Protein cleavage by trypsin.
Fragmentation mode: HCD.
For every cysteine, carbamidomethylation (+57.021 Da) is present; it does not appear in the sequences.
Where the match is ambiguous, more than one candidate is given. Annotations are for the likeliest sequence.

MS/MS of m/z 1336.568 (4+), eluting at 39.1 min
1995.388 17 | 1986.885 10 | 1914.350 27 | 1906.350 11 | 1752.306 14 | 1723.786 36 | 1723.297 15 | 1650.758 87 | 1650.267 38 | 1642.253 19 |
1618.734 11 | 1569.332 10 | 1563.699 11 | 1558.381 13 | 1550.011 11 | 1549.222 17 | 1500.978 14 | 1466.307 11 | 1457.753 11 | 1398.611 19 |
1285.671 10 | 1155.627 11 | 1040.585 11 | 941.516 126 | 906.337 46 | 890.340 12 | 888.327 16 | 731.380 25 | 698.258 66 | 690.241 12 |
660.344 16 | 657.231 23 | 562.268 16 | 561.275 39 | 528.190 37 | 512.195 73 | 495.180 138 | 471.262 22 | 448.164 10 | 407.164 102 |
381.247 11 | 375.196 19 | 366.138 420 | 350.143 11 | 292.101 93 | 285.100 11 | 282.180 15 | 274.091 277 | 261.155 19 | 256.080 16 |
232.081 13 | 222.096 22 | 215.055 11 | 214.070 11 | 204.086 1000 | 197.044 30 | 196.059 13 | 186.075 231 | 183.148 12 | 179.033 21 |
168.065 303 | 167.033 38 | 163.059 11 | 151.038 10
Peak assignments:
261.16  y3 +GGK
375.20  y4 +N
561.28  y5 +W
660.34  y6 +V
731.38  y7 +A
941.52  y9 +PI
471.26  y9 2+
1040.59  y10 +V
1285.67  y12 +MN
1457.75  y14 +TA
285.10  b2 +M[Oxidation]H
448.16  b3 +Y
906.34  b7
888.33  b7-H2O
168.07  HexNAc-2H2O oxonium
186.08  HexNAc-H2O oxonium
204.09  HexNAc oxonium
274.09  NeuAc-H2O oxonium
292.10  NeuAc oxonium
366.14  HexHexNAc oxonium
512.20  HexHexNAcFuc oxonium
528.19  Hex2HexNAc oxonium
657.23  HexHexNAcNeuAc oxonium
1650.27  Y1 2+
1723.30  Y1+Fuc 2+
282.18  internal-PIA
381.25  internal-VPIA
1650.76  Y1 2+ isotope
1723.79  Y1+Fuc 2+ isotope
Sequence: M[Oxidation]HYDQSQPPYYNVTAMNVPIAVWNGGK carrying about 2247 Da of N-glycan of unsettled composition
P(correct): 0.90
Neutral mass: 5342.243 Da